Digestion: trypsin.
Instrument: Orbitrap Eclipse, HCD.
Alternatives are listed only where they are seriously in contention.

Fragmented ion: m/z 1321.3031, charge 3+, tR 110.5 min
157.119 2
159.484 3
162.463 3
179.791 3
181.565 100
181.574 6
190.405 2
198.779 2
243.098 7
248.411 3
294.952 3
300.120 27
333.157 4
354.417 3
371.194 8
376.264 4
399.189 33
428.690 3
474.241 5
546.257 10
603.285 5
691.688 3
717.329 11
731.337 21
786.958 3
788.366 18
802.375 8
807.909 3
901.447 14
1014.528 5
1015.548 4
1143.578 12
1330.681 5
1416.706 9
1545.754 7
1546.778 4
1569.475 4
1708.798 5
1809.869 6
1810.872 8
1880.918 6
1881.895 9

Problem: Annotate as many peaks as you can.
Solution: 243.098 = b2, 300.120 = b3, 333.157 = internal FQG, 371.194 = a4, 399.189 = b4, 474.241 = y4, 546.257 = b5, 603.285 = y5, 717.329 = y6, 731.337 = b7, 788.366 = y7, 802.375 = b8, 901.447 = y8, 1014.528 = y9, 1143.578 = y10, 1416.706 = y13, 1545.754 = y14, 1809.869 = y16, 1810.872 = y16+i, 1880.918 = y17

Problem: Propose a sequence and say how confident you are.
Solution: [Acetyl]-AEGVFQGAIGIDLGTTYSC[Carbamidomethyl]VATYESSVEIIANEQGNR
Reliability: 0.99